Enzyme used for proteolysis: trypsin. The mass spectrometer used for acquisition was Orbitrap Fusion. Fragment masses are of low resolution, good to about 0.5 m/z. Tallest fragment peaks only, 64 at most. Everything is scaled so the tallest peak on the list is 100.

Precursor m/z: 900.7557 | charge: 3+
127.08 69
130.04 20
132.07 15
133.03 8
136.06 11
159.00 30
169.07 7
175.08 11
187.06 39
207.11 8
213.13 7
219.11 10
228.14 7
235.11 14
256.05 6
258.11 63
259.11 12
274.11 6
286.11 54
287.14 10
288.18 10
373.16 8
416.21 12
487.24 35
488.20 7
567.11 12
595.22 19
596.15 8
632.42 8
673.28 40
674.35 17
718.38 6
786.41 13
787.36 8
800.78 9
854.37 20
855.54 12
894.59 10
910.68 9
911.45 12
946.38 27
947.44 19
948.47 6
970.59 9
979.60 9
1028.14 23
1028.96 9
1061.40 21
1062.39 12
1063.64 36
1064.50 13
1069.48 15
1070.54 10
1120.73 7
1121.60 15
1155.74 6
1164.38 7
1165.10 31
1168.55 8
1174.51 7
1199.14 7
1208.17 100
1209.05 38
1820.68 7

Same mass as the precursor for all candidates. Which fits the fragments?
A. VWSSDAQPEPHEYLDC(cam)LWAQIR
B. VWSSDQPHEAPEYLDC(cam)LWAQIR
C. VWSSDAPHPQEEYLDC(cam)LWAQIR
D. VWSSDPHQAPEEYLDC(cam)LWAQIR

The answer is VWSSDAPHPQEEYLDC(cam)LWAQIR, option C. Matched b and y fragment ions: 16 for A, 16 for B, 19 for C and 15 for D.

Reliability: 99%
Assignments: y1 (175.08); y2 (288.18); y3 (416.21); y4 (487.24); y5 (673.28); y6 (786.41); y7 (946.38); y8 (1061.40); y9 (1174.51); y14 (1820.68); y14++ (910.68); y15++ (979.60); y16++ (1028.14); y17++ (1063.64); y19++ (1164.38); y20++ (1208.17); b2 (286.11); b3 (373.16); b3++ (187.06); y15-H2O++ (970.59); y20-H2O++ (1199.14); a2 (258.11); p-H2O+++ (894.59); immonium Y (136.06); immonium W (159.00); y4 isotope (488.20); y5 isotope (674.35); y6 isotope (787.36); y7 isotope (947.44); y8 isotope (1062.39)